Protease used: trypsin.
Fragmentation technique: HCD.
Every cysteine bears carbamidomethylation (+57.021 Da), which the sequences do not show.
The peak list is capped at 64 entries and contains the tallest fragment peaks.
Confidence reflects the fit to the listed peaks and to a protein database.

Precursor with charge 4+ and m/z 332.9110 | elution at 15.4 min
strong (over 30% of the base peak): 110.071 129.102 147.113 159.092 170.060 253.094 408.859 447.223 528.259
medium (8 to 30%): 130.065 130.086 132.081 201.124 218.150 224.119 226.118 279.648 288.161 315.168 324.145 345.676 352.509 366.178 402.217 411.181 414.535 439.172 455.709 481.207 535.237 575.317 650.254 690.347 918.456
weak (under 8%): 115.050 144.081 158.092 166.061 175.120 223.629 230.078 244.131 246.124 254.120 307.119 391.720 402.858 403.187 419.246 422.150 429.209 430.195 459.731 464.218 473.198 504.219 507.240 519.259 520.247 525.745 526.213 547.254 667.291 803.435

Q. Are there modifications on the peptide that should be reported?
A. Modifications to report: none.

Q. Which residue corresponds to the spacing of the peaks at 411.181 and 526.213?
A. The peaks are 115.032 apart, matching aspartate (D) with residue mass 115.027.

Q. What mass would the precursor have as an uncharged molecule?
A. 1327.615 Da, from (m/z − 1.00728) × 4.

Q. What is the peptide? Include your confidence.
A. SWHDIDKDNAK
Probability correct: 99%
Could also be: n/a

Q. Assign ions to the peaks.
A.
147.113,y1
218.150,y2
447.223,y4
575.317,y5
288.161,y5^2+
690.347,y6
345.676,y6^2+
803.435,y7
402.217,y7^2+
918.456,y8
459.731,y8^2+
528.259,y9^2+
352.509,y9^3+
414.535,y10^3+
411.181,b3
526.213,b4
129.102,y1-H2O
130.086,y1-NH3
201.124,y2-NH3
315.168,y3-NH3
429.209,y4-H2O
430.195,y4-NH3
279.648,y5-NH3^2+
519.259,y9-H2O^2+
246.124,a2
230.078,internal-DN
244.131,internal-DK
253.094,internal-HD
324.145,internal-WH
366.178,internal-HDI
439.172,internal-WHD
473.198,internal-DKDN
481.207,internal-HDID
110.071,imm(H)
159.092,imm(W)

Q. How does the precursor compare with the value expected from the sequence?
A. theoretical_mz=332.9112; error=-0.6 ppm.

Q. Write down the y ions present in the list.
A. y1, y2, y4, y5, y6, y7, y8, y9 and y10.

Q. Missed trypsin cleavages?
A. Uncut after K7; total 1.

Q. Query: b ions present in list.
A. b3 and b4.